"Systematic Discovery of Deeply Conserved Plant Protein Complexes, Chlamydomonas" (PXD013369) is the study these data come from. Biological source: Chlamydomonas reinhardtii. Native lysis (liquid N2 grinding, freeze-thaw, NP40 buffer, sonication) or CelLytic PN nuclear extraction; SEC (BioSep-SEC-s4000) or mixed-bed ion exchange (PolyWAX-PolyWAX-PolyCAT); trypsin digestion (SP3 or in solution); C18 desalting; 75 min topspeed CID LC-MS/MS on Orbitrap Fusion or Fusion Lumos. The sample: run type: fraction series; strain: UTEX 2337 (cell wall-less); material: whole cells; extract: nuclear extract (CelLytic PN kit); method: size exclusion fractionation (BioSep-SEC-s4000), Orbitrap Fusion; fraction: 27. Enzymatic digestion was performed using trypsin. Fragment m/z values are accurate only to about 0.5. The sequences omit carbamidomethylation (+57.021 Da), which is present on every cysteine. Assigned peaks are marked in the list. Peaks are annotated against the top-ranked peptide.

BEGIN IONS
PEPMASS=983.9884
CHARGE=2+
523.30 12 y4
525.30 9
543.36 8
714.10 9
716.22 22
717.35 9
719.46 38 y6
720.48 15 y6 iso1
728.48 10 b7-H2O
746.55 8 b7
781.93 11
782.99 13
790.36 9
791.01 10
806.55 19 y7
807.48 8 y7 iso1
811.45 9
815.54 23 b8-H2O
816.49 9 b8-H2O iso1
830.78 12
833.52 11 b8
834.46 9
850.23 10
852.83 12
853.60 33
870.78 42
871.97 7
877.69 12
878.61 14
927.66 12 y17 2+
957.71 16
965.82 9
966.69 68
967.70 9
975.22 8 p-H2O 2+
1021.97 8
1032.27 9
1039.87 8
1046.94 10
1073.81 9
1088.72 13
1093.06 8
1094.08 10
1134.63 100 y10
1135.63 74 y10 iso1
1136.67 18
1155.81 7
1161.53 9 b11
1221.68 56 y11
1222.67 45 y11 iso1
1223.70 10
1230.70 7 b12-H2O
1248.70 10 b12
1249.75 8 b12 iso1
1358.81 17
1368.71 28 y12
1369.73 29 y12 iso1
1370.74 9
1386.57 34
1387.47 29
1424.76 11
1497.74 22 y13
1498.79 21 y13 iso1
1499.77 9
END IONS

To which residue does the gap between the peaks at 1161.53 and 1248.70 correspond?
Gap 87.17: serine (S), residue mass 87.03.

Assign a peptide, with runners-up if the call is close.
LGVTVEFSPCASPVYQGR - confident

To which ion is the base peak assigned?
The annotation at m/z 1134.63 is y10, which stands for the last 10 residues (PCASPVYQGR), charge 1+.

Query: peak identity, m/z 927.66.
The ion y17 2+ gives the peak at m/z 927.66; it corresponds to the last 17 residues (GVTVEFSPCASPVYQGR), charge 2+.

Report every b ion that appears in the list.
b7, b8, b11 and b12.